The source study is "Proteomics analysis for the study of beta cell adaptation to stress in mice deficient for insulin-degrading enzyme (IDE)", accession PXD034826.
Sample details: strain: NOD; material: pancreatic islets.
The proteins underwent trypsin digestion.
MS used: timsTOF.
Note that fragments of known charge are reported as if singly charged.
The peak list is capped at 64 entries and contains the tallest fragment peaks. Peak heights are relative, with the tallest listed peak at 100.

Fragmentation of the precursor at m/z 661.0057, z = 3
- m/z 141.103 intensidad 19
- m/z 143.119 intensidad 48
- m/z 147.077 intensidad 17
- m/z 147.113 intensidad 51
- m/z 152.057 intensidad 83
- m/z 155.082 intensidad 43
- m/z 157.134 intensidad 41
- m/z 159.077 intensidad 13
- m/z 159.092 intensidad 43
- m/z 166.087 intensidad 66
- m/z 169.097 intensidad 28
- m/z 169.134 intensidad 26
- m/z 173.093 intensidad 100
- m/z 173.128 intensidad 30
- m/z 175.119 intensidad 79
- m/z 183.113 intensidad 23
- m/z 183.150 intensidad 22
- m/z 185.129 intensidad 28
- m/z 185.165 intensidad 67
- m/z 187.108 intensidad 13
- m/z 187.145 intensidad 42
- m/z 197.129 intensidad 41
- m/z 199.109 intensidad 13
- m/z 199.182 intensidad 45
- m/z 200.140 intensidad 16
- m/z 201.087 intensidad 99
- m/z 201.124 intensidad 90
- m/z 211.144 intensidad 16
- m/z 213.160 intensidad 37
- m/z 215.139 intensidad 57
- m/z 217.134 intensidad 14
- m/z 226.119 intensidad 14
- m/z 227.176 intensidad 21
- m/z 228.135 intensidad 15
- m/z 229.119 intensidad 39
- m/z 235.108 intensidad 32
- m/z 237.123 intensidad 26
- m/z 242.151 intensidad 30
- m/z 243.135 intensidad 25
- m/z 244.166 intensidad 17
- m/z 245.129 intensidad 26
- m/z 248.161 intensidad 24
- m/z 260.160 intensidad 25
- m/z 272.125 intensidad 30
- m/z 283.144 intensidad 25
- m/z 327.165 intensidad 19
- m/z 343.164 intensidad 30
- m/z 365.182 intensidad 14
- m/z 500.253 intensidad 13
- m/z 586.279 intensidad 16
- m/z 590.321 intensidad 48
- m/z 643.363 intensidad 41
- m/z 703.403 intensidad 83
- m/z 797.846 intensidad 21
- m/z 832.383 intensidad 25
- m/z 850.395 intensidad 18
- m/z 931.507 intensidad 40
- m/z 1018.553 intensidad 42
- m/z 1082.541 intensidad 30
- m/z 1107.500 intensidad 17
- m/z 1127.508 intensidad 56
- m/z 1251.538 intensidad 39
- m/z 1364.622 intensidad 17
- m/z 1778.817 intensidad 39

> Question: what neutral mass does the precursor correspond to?
It is 1979.995 Da, since (m/z − 1.00728) × 3 gives that value.

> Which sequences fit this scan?
IVEEDYTLSDILNDITK
ID confidence: firm

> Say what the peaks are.
m/z 147.113: y1 +K
m/z 248.161: y2 +T
m/z 590.321: y5 +NDI
m/z 703.403: y6 +L
m/z 931.507: y8 +DI
m/z 1018.553: y9 +S
m/z 213.160: b2 +IV
m/z 586.279: b5 +EED
m/z 850.395: b7 +YT
m/z 832.383: b7-H2O
m/z 185.165: a2

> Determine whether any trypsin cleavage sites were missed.
Missed sites: 0.

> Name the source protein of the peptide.
Mitogen-activated protein kinase kinase kinase 15 (Map3k15, A2AQW0), residues 1283 to 1299.